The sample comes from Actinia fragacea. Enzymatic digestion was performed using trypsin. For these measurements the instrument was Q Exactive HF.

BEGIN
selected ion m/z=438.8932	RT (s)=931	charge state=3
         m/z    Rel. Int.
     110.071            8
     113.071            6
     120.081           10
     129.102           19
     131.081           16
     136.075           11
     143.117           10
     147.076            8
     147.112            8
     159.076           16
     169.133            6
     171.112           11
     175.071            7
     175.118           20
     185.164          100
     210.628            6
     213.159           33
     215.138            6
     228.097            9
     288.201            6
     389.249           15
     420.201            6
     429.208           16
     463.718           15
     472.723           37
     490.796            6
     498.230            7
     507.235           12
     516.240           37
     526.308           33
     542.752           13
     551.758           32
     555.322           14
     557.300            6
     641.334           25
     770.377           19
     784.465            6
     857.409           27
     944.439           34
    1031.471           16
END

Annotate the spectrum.
y1 175.118 | y2 288.201 | y3 389.249 | y4 526.308 | y5 641.334 | y6 770.377 | y7 857.409 | y7^2+ 429.208 | y8 944.439 | y8^2+ 472.723 | y9 1031.471 | y9^2+ 516.240 | y10^2+ 551.758 | b2 213.159 | b9^2+ 463.718 | y7-18^2+ 420.201 | y9-18^2+ 507.235 | y10-18^2+ 542.752 | a2 185.164 | internal AS-28 131.081 | internal VA-28 143.117 | internal SS-28 147.076 | internal AS 159.076 | internal VA 171.112 | internal SS 175.071 | internal TI 215.138 | imm(H) 110.071

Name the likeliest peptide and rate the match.
#1 LVASSSEDHTIR - 0.99